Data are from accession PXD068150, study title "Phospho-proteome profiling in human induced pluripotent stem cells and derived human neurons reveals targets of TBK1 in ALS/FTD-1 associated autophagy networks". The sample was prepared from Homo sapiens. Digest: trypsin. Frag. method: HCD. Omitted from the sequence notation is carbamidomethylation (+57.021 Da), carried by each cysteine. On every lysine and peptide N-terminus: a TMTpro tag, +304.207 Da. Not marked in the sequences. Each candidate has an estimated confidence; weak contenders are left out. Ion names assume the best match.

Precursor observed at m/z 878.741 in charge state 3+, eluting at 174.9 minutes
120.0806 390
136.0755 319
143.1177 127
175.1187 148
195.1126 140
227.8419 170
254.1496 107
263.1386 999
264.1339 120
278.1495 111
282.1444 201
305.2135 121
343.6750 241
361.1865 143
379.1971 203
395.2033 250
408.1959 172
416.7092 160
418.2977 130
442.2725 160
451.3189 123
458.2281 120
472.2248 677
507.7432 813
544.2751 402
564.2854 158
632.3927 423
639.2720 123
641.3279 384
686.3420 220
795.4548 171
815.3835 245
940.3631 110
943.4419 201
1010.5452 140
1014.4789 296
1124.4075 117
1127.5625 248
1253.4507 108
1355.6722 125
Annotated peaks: 263.1386 (y2 +PF), 544.2751 (y5 +PPS), 641.3279 (y6 +P), 442.2725 (b1 +H), 686.3420 (b3 +ED), 343.6750 (b3^2+), 815.3835 (b4 +E), 408.1959 (b4^2+), 943.4419 (b5 +Q), 472.2248 (b5^2+), 1014.4789 (b6 +A), 507.7432 (b6^2+), 1127.5625 (b7 +L), 564.2854 (b7^2+), 1355.6722 (b9 +LD), 195.1126 (int PP), 264.1339 (int PPS-H2O), 282.1444 (int PPS), 379.1971 (int PPPS), 120.0806 (imm F), 305.2135 (cleaved tag)
Plausible peptides:
1. HEDEQALLDQNSQT(ph)PPPSPF | uncertain, 50%
2. HEDEQALLDQNS(ph)QTPPPSPF | uncertain, 45%
Source protein: E3 ubiquitin-protein ligase MYCBP2 (MYCBP2, O75592) | Residues: 2670-2689 | Species: Homo sapiens | Measured neutral mass: 2633.201 Da